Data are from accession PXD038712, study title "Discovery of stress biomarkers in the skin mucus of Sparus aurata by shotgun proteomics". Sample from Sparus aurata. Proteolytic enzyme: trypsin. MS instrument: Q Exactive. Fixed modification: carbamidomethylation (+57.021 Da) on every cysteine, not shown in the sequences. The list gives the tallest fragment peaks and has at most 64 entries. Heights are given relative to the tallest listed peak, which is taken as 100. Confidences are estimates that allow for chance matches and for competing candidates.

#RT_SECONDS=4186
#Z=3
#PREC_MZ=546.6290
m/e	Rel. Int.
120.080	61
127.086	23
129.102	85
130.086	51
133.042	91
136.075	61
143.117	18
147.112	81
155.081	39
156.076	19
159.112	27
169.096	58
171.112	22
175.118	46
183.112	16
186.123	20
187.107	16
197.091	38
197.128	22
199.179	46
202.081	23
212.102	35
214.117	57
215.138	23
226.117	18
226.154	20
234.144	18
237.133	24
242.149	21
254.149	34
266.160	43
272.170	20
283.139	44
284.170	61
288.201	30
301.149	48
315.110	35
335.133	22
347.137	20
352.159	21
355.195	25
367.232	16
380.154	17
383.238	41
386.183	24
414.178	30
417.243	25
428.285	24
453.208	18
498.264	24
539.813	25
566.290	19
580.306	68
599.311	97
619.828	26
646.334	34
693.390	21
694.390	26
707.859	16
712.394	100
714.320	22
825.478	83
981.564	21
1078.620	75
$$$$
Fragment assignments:
mz,ion
147.11,y1
284.17,y2
383.24,y3
498.26,y4
599.31,y5
712.39,y6
825.48,y7
981.56,y9
1078.62,y10
539.81,y10²⁺
619.83,y11²⁺
214.12,b2
301.15,b3
714.32,b7
129.10,y1-H2O
130.09,y1-NH3
266.16,y2-H2O
694.39,y6-H2O
197.09,b2-NH3
283.14,b3-H2O
186.12,a2
127.09,int. PG-CO
155.08,int. PG
159.11,int. SV-CO
169.10,int. SV-H2O
187.11,int. SV
197.13,int. IT-H2O
202.08,int. NS
215.14,int. IT
237.13,int. VH
254.15,int. PGV
315.11,int. CPG
347.14,int. SVC
352.16,int. DVH
367.23,int. PGVI
414.18,int. VCPG
453.21,int. TDVH
133.04,immonium C(cam)
Ranking:
1. VNSVCPGVIITDVHK (prob. 0.99)
Chemical formula: C71H120N20O22S; Monoisotopic mass: 1636.8607 Da; Intensity explained: 68%; Bond coverage: 13 of 14; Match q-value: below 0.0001; Protein match: Zgc:101858 (zgc:101858, A0A671XMP5); Neutral mass: 1636.865 Da; Residues whose order the peaks leave open: V1-N2